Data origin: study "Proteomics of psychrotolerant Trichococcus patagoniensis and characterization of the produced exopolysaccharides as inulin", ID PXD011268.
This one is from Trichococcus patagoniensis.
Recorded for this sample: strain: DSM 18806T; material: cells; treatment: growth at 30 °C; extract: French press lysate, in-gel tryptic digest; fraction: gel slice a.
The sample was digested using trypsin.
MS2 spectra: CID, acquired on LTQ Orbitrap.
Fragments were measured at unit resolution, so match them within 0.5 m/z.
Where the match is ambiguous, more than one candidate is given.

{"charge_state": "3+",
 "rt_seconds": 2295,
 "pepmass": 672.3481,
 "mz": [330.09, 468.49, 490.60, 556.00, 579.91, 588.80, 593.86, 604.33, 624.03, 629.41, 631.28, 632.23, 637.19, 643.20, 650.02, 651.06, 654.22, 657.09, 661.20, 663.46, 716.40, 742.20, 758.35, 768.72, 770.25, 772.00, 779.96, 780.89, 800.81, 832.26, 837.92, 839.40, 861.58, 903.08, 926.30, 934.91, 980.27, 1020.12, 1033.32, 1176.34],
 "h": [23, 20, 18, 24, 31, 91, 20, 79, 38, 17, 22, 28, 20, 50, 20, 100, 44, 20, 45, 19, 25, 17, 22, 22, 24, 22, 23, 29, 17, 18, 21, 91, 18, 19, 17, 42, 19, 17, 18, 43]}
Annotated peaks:
468.49,b9^2
490.60,y7^2
579.91,y9-18^2
588.80,y9^2
604.33,y15^3
624.03,y10^2 or b16^3
637.19,b12^2
643.20,y4
716.40,y12^2
742.20,y5
779.96,b14^2
780.89,y13^2
837.92,y14^2
839.40,b8
861.58,b15^2
934.91,b16^2 or y16^2
980.27,y7
1176.34,y9
Sequence: M[Oxidation]GHIELAAPVTHVWYFK
Probability: 98%
Modified residues: oxidation on M1
Molecular formula: C96H139N23O23S
Precursor mass error: +4.5 ppm
Order not shown by the fragments: M1-G2, L6-A8, T11-H12, F16-K17